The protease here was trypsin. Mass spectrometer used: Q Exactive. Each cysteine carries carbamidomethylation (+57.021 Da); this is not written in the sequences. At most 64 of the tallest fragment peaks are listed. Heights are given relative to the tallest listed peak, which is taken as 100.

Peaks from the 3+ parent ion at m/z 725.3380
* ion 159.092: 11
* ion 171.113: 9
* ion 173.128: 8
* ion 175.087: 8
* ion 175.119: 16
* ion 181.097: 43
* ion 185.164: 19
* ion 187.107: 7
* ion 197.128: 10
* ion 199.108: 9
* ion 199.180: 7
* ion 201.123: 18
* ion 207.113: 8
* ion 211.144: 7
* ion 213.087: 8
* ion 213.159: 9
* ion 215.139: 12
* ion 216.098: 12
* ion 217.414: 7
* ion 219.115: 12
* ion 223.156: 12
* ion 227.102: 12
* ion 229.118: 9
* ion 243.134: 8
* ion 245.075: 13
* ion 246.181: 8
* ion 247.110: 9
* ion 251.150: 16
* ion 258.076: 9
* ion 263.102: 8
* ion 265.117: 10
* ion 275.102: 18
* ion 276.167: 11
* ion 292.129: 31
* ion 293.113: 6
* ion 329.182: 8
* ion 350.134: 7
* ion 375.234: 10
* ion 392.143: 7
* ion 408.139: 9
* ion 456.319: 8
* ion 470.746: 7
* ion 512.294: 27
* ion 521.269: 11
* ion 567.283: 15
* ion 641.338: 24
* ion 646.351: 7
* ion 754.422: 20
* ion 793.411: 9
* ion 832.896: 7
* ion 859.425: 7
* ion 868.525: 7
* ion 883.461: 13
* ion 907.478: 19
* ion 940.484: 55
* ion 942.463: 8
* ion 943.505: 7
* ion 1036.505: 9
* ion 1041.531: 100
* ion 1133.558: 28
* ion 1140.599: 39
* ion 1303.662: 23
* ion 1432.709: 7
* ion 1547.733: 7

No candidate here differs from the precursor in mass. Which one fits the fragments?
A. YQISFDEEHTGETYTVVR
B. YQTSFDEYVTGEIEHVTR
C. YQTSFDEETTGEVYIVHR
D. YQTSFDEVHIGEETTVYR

Candidate B: YQTSFDEYVTGEIEHVTR.

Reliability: 99%
Assignments:
- 1041.531: y9
- 940.484: y8
- 1140.599: y10
- 292.129: b2
- 512.294: y4
- 641.338: y5
- 1303.662: y11
- 754.422: y6
- 201.123: internal VT
- 275.102: b2-NH3
- 175.119: y1
- 883.461: y7
- 245.075: internal DE
- 215.139: internal EI-CO
- 521.269: y9++
- 276.167: y2
- 375.234: y3
- 265.117: internal EY-CO
- 408.139: internal DEY
- 173.128: internal VT-CO
- 243.134: internal EI
- 263.102: internal FD
- 392.143: internal FDE
- 1547.733: y13
- 350.134: internal SFD
- 470.746: y8++
- 1432.709: y12
- 293.113: internal EY